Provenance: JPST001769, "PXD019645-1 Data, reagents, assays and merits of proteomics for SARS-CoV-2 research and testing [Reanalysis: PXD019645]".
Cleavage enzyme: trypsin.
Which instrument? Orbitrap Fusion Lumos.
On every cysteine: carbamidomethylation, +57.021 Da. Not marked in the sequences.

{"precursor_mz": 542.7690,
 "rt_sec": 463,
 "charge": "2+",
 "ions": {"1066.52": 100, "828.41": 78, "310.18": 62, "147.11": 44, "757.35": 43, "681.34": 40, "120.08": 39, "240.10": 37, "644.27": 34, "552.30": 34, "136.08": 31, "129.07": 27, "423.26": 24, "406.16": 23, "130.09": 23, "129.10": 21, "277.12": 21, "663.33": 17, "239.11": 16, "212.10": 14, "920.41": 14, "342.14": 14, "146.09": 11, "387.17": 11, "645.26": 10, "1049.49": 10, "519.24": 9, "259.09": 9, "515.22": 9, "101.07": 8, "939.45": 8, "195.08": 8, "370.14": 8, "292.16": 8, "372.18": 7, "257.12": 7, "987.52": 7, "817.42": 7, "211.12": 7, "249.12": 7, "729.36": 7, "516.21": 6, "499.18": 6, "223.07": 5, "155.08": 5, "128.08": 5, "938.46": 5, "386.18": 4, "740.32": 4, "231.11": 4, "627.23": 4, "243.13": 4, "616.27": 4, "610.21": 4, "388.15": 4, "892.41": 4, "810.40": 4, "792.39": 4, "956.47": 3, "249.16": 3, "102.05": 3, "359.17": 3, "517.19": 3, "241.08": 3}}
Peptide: QQFEELYK, very high, 99%
Mods: none
Calculated mass: 1083.5237 Da
Error: -0.2 ppm
Intensity explained: 71%
Bond coverage: 7 of 7
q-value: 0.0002
Precursor neutral mass: 1083.523 Da
Stretches of unproven order: none
Ion assignments: y1 = 147.11; y2 = 310.18; y3 = 423.26; y4 = 552.30; y5 = 681.34; y6 = 828.41; y7 = 956.47; b2 = 257.12; y1-H2O = 129.10; y1-NH3 = 130.09; y2-H2O = 292.16; y5-H2O = 663.33; y6-H2O = 810.40; y7-H2O = 938.46; y7-NH3 = 939.45; b2-H2O = 239.11; b2-NH3 = 240.10; b3-H2O = 386.18; b3-NH3 = 387.17; b4-H2O = 515.22; b4-NH3 = 516.21; b5-H2O = 644.27; b6-H2O = 757.35; b7-H2O = 920.41; a1 = 101.07; internal EL = 243.13; internal FE-CO = 249.12; internal EE = 259.09; internal FE = 277.12; internal EEL = 372.18; internal FEE-H2O = 388.15; internal FEE = 406.16; internal FEEL = 519.24; immonium E = 102.05; immonium F = 120.08; immonium Y = 136.08